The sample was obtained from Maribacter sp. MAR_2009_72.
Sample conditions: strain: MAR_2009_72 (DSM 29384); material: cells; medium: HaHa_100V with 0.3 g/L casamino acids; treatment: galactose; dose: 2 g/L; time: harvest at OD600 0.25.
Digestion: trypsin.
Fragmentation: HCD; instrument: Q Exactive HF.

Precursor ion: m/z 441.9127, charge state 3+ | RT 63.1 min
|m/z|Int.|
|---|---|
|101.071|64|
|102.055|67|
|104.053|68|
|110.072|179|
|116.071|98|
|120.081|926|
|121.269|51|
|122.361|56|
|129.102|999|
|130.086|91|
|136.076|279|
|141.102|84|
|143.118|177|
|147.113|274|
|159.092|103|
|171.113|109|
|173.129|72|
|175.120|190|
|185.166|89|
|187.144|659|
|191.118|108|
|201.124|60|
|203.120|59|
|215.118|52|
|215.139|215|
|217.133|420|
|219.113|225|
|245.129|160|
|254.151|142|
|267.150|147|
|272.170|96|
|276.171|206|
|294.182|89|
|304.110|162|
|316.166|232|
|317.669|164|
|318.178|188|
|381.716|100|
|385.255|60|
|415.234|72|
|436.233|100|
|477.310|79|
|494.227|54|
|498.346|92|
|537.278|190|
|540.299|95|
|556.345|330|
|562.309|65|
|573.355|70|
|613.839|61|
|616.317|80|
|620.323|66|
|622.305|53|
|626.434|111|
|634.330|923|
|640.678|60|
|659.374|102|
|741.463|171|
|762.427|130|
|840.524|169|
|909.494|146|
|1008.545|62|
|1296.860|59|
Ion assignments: imm(F) = 120.081 | y1 = 175.120 | a2 = 217.133 | b2 = 245.129 | b3 = 316.166 | y6^2 = 317.669 | y7^2 = 381.716 | b4 = 415.234 | y4 = 436.233 | y5 = 537.278 | y10^2 = 540.299 | y11^2 = 613.839 | y6-H2O = 616.317 | y6 = 634.330 | y7 = 762.427 | y8 = 909.494
Putative peptide: PFAVFKPTGFGR
ID confidence: firm, 99%
Close rivals: none
Formula: C65H94N16O14 | Intensity explained: 37% | Bond coverage: 9 of 11 | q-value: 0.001 | Termini: one end was not made by the enzyme